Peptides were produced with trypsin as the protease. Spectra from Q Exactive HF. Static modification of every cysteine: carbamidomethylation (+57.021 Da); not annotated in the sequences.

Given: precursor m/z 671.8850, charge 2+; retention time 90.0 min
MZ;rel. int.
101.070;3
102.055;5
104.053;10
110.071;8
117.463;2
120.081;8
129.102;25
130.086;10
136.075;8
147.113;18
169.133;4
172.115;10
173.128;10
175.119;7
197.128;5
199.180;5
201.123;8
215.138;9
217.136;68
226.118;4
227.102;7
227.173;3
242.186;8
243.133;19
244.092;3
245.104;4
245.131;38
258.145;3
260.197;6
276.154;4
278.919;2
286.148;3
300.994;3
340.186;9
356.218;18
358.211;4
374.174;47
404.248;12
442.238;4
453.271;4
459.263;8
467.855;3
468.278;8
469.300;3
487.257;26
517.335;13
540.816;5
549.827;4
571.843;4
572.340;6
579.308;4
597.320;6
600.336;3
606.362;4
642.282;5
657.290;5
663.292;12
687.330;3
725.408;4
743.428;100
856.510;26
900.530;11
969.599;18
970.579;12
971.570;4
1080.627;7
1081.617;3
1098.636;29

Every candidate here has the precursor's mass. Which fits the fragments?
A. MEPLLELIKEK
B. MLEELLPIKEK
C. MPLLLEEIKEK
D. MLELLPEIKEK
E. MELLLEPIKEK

D (MLELLPEIKEK).

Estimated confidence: 0.99
Fragment annotation:
m/z 147.113: y(1)
m/z 276.154: y(2)
m/z 404.248: y(3)
m/z 517.335: y(4)
m/z 743.428: y(6)
m/z 856.510: y(7)
m/z 969.599: y(8)
m/z 1098.636: y(9)
m/z 549.827: y(9)++
m/z 606.362: y(10)++
m/z 245.131: b(2)
m/z 374.174: b(3)
m/z 487.257: b(4)
m/z 600.336: b(5)
m/z 129.102: y(1)-H2O
m/z 130.086: y(1)-NH3
m/z 258.145: y(2)-H2O
m/z 725.408: y(6)-H2O
m/z 1080.627: y(9)-H2O
m/z 1081.617: y(9)-NH3
m/z 540.816: y(9)-H2O++
m/z 217.136: a(2)
m/z 459.263: a(4)
m/z 199.180: int LL-CO
m/z 215.138: int LE-CO
m/z 227.102: int PE
m/z 227.173: int LL
m/z 242.186: int IK
m/z 243.133: int LE
m/z 340.186: int LPE
m/z 356.218: int LEL
m/z 453.271: int ELLP
m/z 468.278: int PEIK
m/z 469.300: int LELL
m/z 597.320: int PEIKE
m/z 102.055: immonium E
m/z 104.053: immonium M